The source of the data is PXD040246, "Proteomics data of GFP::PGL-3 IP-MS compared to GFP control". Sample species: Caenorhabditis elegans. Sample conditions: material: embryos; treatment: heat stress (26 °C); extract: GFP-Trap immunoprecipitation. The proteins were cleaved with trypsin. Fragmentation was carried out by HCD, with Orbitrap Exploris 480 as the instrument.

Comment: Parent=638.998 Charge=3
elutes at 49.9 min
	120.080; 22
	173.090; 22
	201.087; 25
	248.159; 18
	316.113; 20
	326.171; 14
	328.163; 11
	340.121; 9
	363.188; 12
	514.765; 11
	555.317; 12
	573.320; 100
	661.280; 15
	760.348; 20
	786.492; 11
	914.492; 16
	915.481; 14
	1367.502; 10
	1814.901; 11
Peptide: AEDPTFVLQNNIPLDTK 0.99
Mods: none
Elemental formula: C85H135N21O29
Bonds covered: 8 of 16
Source protein: DNA polymerase delta catalytic subunit (F10C2.4, P90829)
Residues: 909-925
Stretches of unproven order: A1-E2, P4-F6, L8-Q9, N10-I12, P13-L14, T16-K17
Fragment matches: 248.16 = y2 +TK; 363.19 = y3 +D; 573.32 = y5 +PL; 914.49 = y8 +NNI; 201.09 = b2 +AE; 316.11 = b3 +D; 661.28 = b6 +PTF; 760.35 = b7 +V; 555.32 = y5-H2O; 173.09 = a2; 326.17 = int. PLD; 120.08 = F immonium